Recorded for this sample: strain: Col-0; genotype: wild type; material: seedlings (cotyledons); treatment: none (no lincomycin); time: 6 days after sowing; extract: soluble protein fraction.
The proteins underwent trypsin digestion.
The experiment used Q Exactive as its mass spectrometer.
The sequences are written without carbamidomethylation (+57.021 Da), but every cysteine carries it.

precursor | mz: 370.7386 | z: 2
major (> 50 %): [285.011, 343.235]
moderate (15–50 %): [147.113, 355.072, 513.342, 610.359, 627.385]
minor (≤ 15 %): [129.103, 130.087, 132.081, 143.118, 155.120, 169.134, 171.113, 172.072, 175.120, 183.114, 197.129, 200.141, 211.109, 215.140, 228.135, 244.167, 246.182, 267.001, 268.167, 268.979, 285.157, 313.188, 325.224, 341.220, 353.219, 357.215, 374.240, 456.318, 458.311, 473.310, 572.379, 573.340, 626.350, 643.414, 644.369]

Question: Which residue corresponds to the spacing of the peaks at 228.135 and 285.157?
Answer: Observed 57.022, residue mass 57.021, matched to glycine (G).

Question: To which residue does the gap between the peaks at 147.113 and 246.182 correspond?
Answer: Peak-to-peak difference 99.069; matches valine (V), residue mass 99.068.

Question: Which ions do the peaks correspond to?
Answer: {"y3": 343.235, "y6": 627.385, "y6-NH3": 610.359, "y1": 147.113, "y5": 513.342, "int PV-CO": 169.134, "b3": 285.157, "int PV": 197.129, "y1-NH3": 130.087, "y1-H2O": 129.103, "int GL-CO": 143.118, "y2": 246.182, "int NG": 172.072, "int GL": 171.113, "b2": 228.135, "b2-NH3": 211.109, "a2": 200.141, "int GLP": 268.167, "y4": 456.318, "y3-H2O": 325.224}

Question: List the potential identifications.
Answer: {"INGLPVK": "99%"}

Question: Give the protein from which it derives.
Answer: Malate dehydrogenase [NADP], chloroplastic (At5g58330, Q8H1E2), residues 295 to 301 (not unique: other genes encoding it, 2).